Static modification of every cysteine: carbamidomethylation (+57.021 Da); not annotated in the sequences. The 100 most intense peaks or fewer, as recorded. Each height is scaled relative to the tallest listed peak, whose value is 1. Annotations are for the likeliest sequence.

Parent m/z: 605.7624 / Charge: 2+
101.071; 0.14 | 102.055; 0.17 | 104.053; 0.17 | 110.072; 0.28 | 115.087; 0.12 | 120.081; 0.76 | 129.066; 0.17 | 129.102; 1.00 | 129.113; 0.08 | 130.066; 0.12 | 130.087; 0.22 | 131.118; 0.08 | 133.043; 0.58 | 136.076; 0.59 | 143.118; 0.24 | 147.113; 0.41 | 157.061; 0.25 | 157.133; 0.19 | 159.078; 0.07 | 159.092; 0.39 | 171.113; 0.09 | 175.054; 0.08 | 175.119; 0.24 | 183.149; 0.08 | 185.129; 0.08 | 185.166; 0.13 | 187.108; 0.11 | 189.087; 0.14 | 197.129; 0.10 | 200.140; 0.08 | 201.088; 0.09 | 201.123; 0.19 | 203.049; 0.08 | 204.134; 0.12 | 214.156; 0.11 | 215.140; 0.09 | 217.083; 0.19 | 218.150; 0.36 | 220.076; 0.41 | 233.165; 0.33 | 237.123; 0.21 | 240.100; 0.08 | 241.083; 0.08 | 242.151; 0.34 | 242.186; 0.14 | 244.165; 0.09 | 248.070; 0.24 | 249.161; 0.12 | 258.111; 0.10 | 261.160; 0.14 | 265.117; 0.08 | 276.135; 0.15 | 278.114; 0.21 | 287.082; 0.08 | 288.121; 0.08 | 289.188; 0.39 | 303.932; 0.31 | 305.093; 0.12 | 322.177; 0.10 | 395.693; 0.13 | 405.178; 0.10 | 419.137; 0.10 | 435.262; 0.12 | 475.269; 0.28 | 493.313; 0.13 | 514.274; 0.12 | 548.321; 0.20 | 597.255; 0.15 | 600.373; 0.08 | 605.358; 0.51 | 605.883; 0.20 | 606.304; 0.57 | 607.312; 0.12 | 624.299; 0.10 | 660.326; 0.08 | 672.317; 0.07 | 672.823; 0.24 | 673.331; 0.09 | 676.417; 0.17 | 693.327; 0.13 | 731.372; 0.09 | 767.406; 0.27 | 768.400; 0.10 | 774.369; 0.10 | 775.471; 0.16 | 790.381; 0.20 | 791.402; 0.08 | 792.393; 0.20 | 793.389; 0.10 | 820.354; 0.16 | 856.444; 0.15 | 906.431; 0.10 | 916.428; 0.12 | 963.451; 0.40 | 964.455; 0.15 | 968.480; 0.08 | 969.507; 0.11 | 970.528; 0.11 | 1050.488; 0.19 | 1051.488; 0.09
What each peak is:
104.05: imm. M
129.10: y1-H2O
130.09: y1-NH3
133.04: a1
147.11: y1
159.09: imm. W
200.14: y2-H2O
201.12: y2-NH3
218.15: y2
220.08: a2
248.07: b2
287.08: b3-H2O
289.19: y3
305.09: b3
419.14: b4
475.27: y4
597.26: parent-NH3^2
792.39: y6
793.39: y6 13C
906.43: y7
963.45: y8
964.46: y8 13C
1050.49: y9
1051.49: y9 13C
Proposed peptide: CSGNWMWAAK
Probability: 0.99
Molecular formula: C53H75N15O14S2
Monoisotopic mass: 1209.5059 Da
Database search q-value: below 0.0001
Protein match: Phosphoribosylformylglycinamidine synthase (Pfas, Q5SUR0)
Position in protein: 763-772
Measured neutral mass: 1209.510 Da

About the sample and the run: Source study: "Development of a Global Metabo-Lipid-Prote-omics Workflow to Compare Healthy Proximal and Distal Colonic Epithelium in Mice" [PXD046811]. The sample under study is from Mus musculus. Conditions of this sample: genotype: wild type; health: healthy. Proteins were digested with trypsin. Precursors were fragmented using HCD; instrument: Q Exactive HF-X.